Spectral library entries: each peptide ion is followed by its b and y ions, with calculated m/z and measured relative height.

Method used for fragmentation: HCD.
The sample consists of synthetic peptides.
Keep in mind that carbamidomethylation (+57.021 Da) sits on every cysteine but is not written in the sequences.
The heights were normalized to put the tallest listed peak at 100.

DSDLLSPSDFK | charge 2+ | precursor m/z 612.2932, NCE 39
147.113:19 <y1>
203.066:30 <b2>
294.181:65 <y2>
297.150:2 <y5^2>
318.093:100 <b3>
409.208:19 <y3>
431.177:12 <b4>
496.240:15 <y4>
593.293:76 <y5>
680.325:67 <y6>
793.409:25 <y7>
906.493:5 <y8>
1021.520:3 <y9>

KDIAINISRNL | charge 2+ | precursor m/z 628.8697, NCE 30
132.102:4 <y1>
244.129:41 <b2>
246.145:4 <y2>
357.213:35 <b3>
402.246:6 <y3>
428.250:25 <b4>
489.278:32 <y4>
506.301:12 <b9^2>
541.334:22 <b5>
563.322:11 <b10^2>
602.362:23 <y5>
655.377:4 <b6>
716.405:100 <y6>
768.461:6 <b7>
829.489:73 <y7>
900.526:86 <y8>
1013.610:54 <y9>
1128.637:60 <y10>

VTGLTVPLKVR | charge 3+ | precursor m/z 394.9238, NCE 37
175.119:16 <y1>
201.123:8 <b2>
258.145:1 <b3>
274.187:4 <y2>
306.713:17 <y5^2>
356.247:1 <y6^2>
371.229:1 <b4>
402.282:11 <y3>
515.366:11 <y4>
612.419:100 <y5>
711.488:14 <y6>
812.535:23 <y7>
925.619:2 <y8>
982.641:1 <y9>

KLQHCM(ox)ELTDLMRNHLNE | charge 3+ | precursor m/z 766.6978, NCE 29
148.060:71 <y1>
242.186:32 <b2>
262.103:90 <y2>
370.245:30 <b3>
375.187:18 <y3>
472.210:46 <b7^2>
507.304:26 <b4>
512.246:18 <y4>
513.761:31 <y8^2>
528.752:40 <b8^2>
579.276:21 <b9^2>
626.289:12 <y5>
636.789:37 <b10^2>
678.340:16 <y11^2>
782.390:22 <y6>
893.923:46 <b14^2>
896.395:20 <y14^2>
913.431:31 <y7>
943.412:15 <b7>
962.453:100 <b15^2>
964.924:20 <y15^2>
1018.995:31 <b16^2>
1141.542:20 <y9>
1242.590:23 <y10>
1272.571:21 <b10>

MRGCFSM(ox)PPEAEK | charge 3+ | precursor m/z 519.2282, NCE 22
147.113:2 <y1>
173.089:1 <b3^2>
276.155:1 <y2>
288.149:1 <b2>
326.638:1 <b5^2>
335.674:31 <y6^2>
347.193:1 <y3>
370.154:10 <b6^2>
409.192:9 <y7^2>
443.672:24 <b7^2>
452.708:2 <y8^2>
476.235:1 <y4>
505.201:3 <b4>
526.242:1 <y9^2>
573.288:8 <y5>
605.246:1 <b10^2>
640.765:1 <b11^2>
652.269:8 <b5>
670.341:100 <y6>
705.286:1 <b12^2>
739.301:9 <b6>
817.376:8 <y7>
886.337:14 <b7>
904.408:2 <y8>

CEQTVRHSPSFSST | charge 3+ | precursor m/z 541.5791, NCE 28
120.066:100 <y1>
207.098:47 <y2>
290.081:16 <b2>
294.130:4 <y3>
418.139:6 <b3>
441.198:5 <y4>
456.211:10 <b7^2>
499.727:37 <b8^2>
548.254:8 <b9^2>
591.770:73 <b10^2>
625.283:11 <y6>
665.304:74 <b11^2>
667.328:7 <y12^2>
708.820:80 <b12^2>
712.315:4 <y7>
731.850:6 <y13^2>
752.336:38 <b13^2>
774.356:7 <b6>
849.374:4 <y8>
911.415:14 <b7>
998.447:32 <b8>